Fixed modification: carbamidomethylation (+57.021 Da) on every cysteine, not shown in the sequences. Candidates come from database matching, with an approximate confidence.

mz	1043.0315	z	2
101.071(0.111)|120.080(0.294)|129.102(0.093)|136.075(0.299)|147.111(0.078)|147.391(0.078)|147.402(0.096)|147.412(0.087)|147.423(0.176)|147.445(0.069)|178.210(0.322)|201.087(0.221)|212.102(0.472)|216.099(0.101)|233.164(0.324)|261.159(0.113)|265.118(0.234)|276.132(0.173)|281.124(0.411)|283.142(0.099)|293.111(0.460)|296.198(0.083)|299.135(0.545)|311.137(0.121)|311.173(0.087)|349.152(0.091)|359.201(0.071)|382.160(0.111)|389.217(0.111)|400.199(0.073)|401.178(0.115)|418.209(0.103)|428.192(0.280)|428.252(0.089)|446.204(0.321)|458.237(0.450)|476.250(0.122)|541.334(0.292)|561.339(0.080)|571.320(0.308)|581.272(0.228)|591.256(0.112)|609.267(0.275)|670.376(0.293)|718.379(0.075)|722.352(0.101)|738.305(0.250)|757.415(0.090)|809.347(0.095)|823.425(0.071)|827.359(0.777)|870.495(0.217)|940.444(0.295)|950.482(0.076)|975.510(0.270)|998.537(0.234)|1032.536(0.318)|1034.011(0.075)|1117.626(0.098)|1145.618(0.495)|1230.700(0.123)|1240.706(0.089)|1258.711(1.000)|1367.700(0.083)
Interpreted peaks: y3 = 382.16, y7 = 827.36, y8 = 940.44, y12 = 1367.70, b2 = 261.16, b3 = 389.22, b4 = 476.25, b6 = 718.38, b8 = 975.51, b9 = 1032.54, b10 = 1145.62, b11 = 1258.71, y2-18 = 201.09, y7-18 = 809.35, b4-18 = 458.24, b5-18 = 571.32, b11-18 = 1240.71, a2 = 233.16, a10 = 1117.63, a11 = 1230.70, prec-18^2 = 1034.01, int(PN) = 212.10, int(QS) = 216.10, int(YE-28) = 265.12, int(FQ) = 276.13, int(PNS-18) = 281.12, int(FY-28) = 283.14, int(YE) = 293.11, int(PNS) = 299.14, int(FY) = 311.14, int(NSF) = 349.15, int(KEGI) = 428.25, int(PNSF) = 446.20, int(PNSFY) = 609.27, int(PNSFYE) = 738.31, immonium Q = 101.07, immonium F = 120.08, immonium Y = 136.08
Shortlist:
1. LFQSIEKEGILPNSFYEA (99%)
Intensity explained: 73%; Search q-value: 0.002; Residues whose order the peaks leave open: L1-F2, I5-E6, K7-E8, P12-F15, Y16-A18

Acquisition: Synthetic tryptic peptides representing human proteins were made in pools of about 1,000 peptides and measured by LC-MS/MS. Runs differ by peptide pool and by fragmentation method (HCD, CID, ETD, EThCD), to build a spectral library for deep-learning spectrum prediction. Sample details: run type: standard; material: synthetic tryptic peptide pool. MS/MS on Orbitrap Fusion ETD, fragmentation by HCD. The sample consists of synthetic peptides.